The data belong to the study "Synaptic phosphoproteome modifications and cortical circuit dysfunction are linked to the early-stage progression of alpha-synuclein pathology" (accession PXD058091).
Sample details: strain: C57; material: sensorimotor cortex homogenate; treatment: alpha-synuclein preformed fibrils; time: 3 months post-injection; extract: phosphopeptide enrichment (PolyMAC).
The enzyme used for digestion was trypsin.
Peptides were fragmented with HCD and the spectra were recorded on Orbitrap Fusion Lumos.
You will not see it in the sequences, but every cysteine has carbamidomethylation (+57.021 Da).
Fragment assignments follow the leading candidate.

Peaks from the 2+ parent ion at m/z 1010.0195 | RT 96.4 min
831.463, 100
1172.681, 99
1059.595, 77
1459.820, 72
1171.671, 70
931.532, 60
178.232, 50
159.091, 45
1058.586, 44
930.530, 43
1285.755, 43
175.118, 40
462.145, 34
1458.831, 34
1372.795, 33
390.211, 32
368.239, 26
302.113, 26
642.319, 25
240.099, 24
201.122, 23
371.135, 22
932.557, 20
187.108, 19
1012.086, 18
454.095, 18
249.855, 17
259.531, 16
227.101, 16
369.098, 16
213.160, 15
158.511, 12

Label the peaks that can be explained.
159.091 -> imm. W | 175.118 -> y1 | 302.113 -> b2 | 390.211 -> y4 | 462.145 -> b3 | 831.463 -> y9 | 930.530 -> y10 | 1058.586 -> y11 | 1171.671 -> y12 | 1172.681 -> y12 isotope | 1458.831 -> y15

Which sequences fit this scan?
WDCVSSILQVGGTIIGSAR
Reliability: 99%
Next best: nothing close

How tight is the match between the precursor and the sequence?
With a calculated m/z of 1010.0200, the error comes to -0.5 ppm.

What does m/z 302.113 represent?
m/z 302.113 is identified as b2, representing the first 2 residues (WD), charge 1+.